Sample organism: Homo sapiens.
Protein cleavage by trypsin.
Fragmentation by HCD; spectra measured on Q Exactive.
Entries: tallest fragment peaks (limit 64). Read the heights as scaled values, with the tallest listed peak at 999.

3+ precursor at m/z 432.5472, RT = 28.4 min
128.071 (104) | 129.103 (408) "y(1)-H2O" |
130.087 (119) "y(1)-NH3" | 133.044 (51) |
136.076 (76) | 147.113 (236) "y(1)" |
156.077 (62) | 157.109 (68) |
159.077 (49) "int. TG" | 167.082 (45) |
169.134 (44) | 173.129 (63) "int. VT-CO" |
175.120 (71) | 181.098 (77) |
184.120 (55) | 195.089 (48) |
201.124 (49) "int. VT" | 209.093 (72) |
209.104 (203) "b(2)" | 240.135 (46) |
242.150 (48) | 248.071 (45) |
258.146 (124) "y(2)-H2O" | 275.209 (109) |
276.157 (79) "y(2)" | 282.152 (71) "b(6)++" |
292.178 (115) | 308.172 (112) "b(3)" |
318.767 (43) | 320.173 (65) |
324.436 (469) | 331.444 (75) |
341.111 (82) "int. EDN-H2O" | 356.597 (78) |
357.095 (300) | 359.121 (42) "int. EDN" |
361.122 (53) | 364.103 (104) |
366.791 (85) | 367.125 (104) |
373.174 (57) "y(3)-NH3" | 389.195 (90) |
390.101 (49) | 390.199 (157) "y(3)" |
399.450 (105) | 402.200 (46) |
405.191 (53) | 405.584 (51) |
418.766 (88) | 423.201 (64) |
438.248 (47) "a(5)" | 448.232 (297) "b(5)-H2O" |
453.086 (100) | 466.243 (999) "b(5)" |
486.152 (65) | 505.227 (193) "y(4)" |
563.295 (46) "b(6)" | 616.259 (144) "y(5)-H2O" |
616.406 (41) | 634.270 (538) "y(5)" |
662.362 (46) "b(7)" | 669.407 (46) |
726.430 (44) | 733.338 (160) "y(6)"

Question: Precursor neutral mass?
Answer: 1294.620 Da, obtained as 3 × (m/z − 1.00728).

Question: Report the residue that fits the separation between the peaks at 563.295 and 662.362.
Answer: Gap: 99.067 | Match: valine (V) | Residue mass: 99.068

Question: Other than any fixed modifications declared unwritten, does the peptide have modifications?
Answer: No, there is none to report.

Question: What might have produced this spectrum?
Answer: AHVTGPVEDNEK
Confidence: confident, 99%

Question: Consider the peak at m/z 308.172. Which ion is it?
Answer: The identity of the m/z 308.172 peak is b(3): the first 3 residues (AHV), charge 1+.